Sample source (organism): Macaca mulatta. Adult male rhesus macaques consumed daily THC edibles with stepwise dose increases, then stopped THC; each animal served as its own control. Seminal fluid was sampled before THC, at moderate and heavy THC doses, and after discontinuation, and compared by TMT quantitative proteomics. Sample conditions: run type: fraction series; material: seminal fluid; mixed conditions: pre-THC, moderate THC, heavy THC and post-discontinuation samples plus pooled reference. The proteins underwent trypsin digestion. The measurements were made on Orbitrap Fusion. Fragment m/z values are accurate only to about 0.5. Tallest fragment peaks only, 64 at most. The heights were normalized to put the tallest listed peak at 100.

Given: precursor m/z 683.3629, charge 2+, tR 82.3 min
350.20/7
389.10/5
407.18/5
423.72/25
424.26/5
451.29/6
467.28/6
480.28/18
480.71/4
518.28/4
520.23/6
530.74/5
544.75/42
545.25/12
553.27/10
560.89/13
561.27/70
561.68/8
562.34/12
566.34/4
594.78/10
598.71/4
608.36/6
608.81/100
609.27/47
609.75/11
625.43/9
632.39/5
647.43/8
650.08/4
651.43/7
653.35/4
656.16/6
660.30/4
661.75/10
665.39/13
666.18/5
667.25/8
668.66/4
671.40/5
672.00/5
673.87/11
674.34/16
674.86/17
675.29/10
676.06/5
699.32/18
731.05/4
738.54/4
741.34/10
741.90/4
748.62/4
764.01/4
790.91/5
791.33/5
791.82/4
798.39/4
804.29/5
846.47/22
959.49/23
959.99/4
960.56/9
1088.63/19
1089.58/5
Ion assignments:
- 407.18: y3 +EQM
- 520.23: y4 +I
- 667.25: y5 +F
- 804.29: y6 +H
- 562.34: b3 +[+304.2071]-GSL
- 699.32: b4 +H
- 846.47: b5 +F
- 423.72: b5^2
- 959.49: b6 +I
- 480.28: b6^2
- 1088.63: b7 +E
- 544.75: b7^2
- 608.81: b8^2 +Q
- 389.10: y3-H2O
- 671.40: a4
- 674.34: prec-H2O^2
- 1089.58: b7+i
Leading candidate: [+304.2071]-GSLHFIEQM
Estimated confidence: 99%
Competing matches: none
Molecular formula: C55[13C]7H97N13[15N]2O17S
Monoisotopic mass: 1364.7083 Da
Explained intensity: 44%
Bonds covered: 6 of 8
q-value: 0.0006
From protein: Adhesion G-protein coupled receptor G2 (EGK_20311, A0A8J8Y8Z3)
Species: Macaca mulatta
Precursor neutral mass: 1364.711 Da